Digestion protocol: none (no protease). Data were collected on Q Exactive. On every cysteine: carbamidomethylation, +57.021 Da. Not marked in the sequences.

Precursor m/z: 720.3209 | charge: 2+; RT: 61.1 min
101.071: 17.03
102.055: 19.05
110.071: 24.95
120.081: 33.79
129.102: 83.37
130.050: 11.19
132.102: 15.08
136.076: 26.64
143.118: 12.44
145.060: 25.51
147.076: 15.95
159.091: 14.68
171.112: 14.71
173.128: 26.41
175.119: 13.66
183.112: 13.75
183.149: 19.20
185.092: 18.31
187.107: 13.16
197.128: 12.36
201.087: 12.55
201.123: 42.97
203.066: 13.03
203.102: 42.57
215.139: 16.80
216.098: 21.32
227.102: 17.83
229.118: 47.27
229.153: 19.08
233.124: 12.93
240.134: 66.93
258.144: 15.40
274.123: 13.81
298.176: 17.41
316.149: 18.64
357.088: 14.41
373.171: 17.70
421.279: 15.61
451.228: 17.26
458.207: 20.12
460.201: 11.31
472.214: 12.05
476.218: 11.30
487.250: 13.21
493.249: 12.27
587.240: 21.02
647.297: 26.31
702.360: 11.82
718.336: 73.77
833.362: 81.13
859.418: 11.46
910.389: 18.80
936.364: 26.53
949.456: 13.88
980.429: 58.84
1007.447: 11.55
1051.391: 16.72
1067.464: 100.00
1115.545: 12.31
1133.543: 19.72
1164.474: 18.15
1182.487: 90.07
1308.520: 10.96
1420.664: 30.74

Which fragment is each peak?
132.102: y1+ +I | 647.297: y5+ | 718.336: y6+ +A | 833.362: y7+ +D | 980.429: y8+ +F | 1067.464: y9+ +S | 1182.487: y10+ +D | 145.060: b2+ +GS | 258.144: b3+ +L | 373.171: b4+ +D | 460.201: b5+ +S | 1308.520: b12+ | 229.118: y2-H2O+ | 1164.474: y10-H2O+ | 240.134: b3-H2O+ | 173.128: SL-CO internal | 183.112: SL-H2O internal | 201.123: SL internal | 203.066: DS internal | 316.149: SLD internal | 472.214: DARE internal | 102.055: immonium E | 120.081: immonium F

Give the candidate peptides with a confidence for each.
* GSLDSFDAREDDI, 99%

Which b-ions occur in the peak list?
b2, b3, b4, b5 and b12.

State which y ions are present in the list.
y1, y5, y6, y7, y8, y9 and y10.